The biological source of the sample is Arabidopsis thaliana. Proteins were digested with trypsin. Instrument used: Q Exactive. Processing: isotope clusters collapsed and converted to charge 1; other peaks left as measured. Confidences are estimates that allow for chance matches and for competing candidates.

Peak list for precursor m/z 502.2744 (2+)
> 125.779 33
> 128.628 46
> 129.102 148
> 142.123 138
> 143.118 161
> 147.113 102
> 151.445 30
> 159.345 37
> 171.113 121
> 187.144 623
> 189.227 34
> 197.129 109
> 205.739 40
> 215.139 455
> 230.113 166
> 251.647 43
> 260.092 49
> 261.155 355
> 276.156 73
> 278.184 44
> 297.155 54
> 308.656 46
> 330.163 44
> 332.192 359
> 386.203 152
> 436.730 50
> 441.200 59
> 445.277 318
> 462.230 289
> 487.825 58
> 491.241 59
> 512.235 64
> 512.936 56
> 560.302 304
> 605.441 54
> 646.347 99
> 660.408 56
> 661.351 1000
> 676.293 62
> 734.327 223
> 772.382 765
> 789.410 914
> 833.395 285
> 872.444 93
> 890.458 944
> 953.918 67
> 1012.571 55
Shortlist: {"ITQTDLANK": "firm, 99%"}
Formula: C42H74N12O16 | Calculated monoisotopic mass: 1002.5346 Da | Matched intensity: 74% | Cleavages seen: 8 of 8 | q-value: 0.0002 | From protein: Protein TIC 214 (TIC214, P56785) | Organism: Arabidopsis thaliana | Measured neutral mass: 1002.534 Da | Residues the ladder does not order: none
Explained peaks:
y(1) +K 147.113
y(2) +N 261.155
y(3) +A 332.192
y(4) +L 445.277
y(5) +D 560.302
y(6) +T 661.351
y(7) +Q 789.410
y(8) +T 890.458
b(2) +IT 215.139
y(1)-18 129.102
y(7)-17 772.382
y(7)-18^2 386.203
y(8)-18 872.444
y(8)-18^2 436.730
b(2)-18 197.129
a(2) 187.144
internal-TQ 230.113
internal-TDL 330.163